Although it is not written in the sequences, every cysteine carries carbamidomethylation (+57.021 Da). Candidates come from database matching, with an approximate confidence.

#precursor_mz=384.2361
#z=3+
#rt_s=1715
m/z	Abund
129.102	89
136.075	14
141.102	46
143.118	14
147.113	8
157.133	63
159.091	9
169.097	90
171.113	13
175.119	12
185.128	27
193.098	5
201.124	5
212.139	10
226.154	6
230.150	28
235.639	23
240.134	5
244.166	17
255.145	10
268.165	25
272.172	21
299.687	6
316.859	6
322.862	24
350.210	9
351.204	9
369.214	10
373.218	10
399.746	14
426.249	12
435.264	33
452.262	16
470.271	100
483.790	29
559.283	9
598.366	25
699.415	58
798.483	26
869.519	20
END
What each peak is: y1 +R 175.119, y2 +P 272.172, y3 +T 373.218, y4 +P 470.271, y4²⁺ 235.639, y5 +K 598.366, y5²⁺ 299.687, y6 +T 699.415, y6²⁺ 350.210, y7 +V 798.483, y7²⁺ 399.746, y8 +A 869.519, y8²⁺ 435.264, y9²⁺ +P 483.790, y9³⁺ 322.862, b2 +LA 185.128, y2-NH3 255.145, y4-H2O 452.262, a2 157.133, int. AP-CO 141.102, int. AV-CO 143.118, int. AP 169.097, int. AV 171.113, int. VT 201.124, int. TK-H2O 212.139, int. KP 226.154, int. TK 230.150, int. APA 240.134, int. PAV 268.165, int. PAVT 369.214
ID: LAPAVTKPTPR 99%
Mods: none | Theoretical neutral mass: 1149.6870 Da | Error: -0.5 ppm | Intensity explained: 81% | Bonds covered: 9 of 10 | Protein: Uncharacterized protein (Rmet_3621, Q1LH83) | Protein positions: 20-30 | Order taken from the database: L1-A2

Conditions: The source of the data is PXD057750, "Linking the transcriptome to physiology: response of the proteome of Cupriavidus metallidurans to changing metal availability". The sample under study is from Cupriavidus metallidurans CH34. Recorded for this sample: medium: Tris-buffered mineral salt medium with sodium gluconate. Enzyme used for proteolysis: trypsin. Instrument: Orbitrap Exploris 480, HCD.